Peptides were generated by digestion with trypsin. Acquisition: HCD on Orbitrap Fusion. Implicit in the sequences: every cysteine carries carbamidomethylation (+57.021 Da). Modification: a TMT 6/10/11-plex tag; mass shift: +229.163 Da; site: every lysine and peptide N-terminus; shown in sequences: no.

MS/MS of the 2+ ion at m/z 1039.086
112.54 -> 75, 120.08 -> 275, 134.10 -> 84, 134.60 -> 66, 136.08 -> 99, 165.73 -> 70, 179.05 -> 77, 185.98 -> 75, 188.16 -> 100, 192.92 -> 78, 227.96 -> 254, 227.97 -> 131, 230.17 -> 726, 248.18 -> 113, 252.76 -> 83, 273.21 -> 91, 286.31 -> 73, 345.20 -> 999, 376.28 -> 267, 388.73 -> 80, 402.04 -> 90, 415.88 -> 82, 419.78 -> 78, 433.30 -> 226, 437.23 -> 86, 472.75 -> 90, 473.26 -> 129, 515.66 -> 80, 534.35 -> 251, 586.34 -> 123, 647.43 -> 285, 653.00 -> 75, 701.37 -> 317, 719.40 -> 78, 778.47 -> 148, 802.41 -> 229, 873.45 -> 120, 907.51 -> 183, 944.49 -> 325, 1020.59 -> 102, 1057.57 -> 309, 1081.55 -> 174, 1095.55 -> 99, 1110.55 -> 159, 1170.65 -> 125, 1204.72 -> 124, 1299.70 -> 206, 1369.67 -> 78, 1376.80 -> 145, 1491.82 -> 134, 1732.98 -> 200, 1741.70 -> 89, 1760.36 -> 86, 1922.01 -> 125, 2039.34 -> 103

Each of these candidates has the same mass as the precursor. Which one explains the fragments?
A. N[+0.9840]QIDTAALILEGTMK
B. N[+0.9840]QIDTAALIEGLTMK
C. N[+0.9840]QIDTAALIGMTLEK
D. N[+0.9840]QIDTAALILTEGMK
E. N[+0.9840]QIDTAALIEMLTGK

The answer is N[+0.9840]QIDTAALIEMLTGK, option E.

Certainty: very high, 98%
Annotated peaks: b1 345.20; intact tag 230.17; b7 944.49; b4 701.37; b8 1057.57; y4 647.43; y1 376.28; y3 534.35; b5 802.41; y2 433.30; b10 1299.70; y14 1732.98; y6 907.51; y5 778.47; y11 1376.80; y12 1491.82; b2 473.26; b9 1170.65; y9 1204.72; b3 586.34; b6 873.45; y7 1020.59